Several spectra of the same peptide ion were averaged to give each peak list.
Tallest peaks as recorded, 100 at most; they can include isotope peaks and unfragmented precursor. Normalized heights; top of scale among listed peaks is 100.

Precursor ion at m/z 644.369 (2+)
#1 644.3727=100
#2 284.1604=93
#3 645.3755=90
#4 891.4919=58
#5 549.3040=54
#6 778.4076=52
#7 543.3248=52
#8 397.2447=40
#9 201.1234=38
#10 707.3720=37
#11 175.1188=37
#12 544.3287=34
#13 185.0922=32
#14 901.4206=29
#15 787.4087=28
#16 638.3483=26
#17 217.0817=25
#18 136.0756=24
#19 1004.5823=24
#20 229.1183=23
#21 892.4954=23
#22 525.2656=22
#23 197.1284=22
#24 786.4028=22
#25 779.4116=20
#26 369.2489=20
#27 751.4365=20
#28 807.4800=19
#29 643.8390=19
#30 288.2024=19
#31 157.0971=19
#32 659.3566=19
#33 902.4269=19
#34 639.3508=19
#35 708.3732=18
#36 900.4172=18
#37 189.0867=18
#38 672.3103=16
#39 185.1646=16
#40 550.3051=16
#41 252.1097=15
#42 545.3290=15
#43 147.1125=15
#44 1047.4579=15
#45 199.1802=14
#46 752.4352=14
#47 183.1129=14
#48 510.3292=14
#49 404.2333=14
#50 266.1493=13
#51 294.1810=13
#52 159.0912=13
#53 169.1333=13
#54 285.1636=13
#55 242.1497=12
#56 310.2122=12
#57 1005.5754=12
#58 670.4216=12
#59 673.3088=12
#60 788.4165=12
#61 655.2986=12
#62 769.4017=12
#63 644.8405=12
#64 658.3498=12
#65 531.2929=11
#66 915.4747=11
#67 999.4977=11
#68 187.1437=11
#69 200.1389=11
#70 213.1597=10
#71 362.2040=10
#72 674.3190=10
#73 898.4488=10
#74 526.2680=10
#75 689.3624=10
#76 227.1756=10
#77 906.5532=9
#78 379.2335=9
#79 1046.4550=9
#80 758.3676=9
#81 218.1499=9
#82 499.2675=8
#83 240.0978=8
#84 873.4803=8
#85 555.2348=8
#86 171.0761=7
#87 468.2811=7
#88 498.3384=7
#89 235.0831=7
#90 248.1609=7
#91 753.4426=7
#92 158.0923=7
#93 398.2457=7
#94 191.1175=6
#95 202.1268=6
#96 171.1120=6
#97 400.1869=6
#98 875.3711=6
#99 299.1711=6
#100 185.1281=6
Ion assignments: 147.1125: y(1) +K, 294.1810: y(2) +F, 549.3040: y(5) +PGT, 707.3720: y(7) +GT, 778.4076: y(8) +A, 891.4919: y(9) +L, 1004.5823: y(10) +I, 185.0922: b(2) +SP, 284.1604: b(3) +V, 397.2447: b(4) +I, 510.3292: b(5) +L, 531.2929: y(5)-H2O, 689.3624: y(7)-H2O, 873.4803: y(9)-H2O, 543.3248: y(11)-H2O++, 266.1493: b(3)-H2O, 379.2335: b(4)-H2O, 157.0971: a(2), 369.2489: a(4), 644.3727: precursor++, 242.1497: internal LAG, 310.2122: internal PVI, 285.1636: b(3) iso1, 398.2457: b(4) iso1, 550.3051: y(5) iso1, 708.3732: y(7) iso1, 779.4116: y(8) iso1, 892.4954: y(9) iso1, 1005.5754: y(10) iso1
Best match: SPVILAGTPGTFK
ID confidence: firm
Matched intensity: 43% | Source protein: D-tagatose-1,6-bisphosphate aldolase subunit KbaY (kbaY, P0AB74) | Location: 43-55 | Species: Escherichia coli

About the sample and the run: This sample is of Escherichia coli origin. The method of fragmentation was HCD.